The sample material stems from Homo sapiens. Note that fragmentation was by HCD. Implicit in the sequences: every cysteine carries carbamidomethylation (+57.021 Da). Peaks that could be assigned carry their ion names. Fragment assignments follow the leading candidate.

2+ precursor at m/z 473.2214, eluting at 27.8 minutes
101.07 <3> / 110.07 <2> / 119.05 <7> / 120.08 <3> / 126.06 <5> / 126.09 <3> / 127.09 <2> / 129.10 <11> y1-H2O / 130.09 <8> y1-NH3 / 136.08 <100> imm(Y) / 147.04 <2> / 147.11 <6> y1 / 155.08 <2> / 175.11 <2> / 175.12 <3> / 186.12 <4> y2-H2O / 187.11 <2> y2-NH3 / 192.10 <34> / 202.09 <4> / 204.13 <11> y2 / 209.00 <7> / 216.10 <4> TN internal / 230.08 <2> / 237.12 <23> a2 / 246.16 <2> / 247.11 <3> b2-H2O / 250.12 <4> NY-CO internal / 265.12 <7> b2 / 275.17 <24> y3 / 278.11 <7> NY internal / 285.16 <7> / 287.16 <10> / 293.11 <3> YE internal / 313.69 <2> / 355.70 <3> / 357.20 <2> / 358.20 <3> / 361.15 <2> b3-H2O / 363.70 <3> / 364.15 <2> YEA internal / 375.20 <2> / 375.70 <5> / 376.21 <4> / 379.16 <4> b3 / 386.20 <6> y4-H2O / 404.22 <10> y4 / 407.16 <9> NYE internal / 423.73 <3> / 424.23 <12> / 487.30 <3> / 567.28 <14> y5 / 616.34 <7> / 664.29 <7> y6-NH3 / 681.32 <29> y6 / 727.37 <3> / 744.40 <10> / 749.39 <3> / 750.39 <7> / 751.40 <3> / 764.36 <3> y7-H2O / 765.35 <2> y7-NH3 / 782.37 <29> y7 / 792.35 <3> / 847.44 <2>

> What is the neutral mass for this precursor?
In daltons, 944.428, from (m/z − 1.00728) × 2.

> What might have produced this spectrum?
YTNYEAGK
ID confidence: secure, 99%

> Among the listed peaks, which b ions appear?
b2 and b3.